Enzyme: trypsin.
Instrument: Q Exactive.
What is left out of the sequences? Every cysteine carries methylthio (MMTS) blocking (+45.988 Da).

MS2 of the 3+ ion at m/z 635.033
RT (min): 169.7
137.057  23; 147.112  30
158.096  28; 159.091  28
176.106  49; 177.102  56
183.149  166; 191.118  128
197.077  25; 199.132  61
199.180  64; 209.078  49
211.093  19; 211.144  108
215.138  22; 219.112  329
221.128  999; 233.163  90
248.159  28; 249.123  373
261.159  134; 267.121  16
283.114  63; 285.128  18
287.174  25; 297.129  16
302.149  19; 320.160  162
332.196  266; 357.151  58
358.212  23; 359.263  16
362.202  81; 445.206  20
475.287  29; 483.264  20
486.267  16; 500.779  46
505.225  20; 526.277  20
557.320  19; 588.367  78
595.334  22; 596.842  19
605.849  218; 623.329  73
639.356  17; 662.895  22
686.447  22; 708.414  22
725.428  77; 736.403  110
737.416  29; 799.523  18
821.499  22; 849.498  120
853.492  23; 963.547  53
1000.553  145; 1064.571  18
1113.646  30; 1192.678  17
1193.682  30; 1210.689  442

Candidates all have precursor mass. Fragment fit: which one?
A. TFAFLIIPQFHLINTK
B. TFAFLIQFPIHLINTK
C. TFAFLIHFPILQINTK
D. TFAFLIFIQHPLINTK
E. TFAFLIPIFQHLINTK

Answer: E

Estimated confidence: 99%
Fragment matches:
147.112 y(1) +K
248.159 y(2) +T
362.202 y(3) +N
475.287 y(4) +I
588.367 y(5) +L
725.428 y(6) +H
853.492 y(7) +Q
1000.553 y(8) +F
500.779 y(8)²⁺
1113.646 y(9) +I
557.320 y(9)²⁺
1210.689 y(10) +P
605.849 y(10)²⁺
249.123 b(2) +TF
320.160 b(3) +A
1192.678 y(10)-H2O
596.842 y(10)-H2O²⁺
302.149 b(3)-H2O
221.128 a(2)
183.149 int IP-CO
191.118 int FA-CO
211.144 int IP
219.112 int FA
233.163 int FL-CO
261.159 int FL
332.196 int AFL
358.212 int PIF
486.267 int PIFQ
526.277 int IFQH
623.329 int PIFQH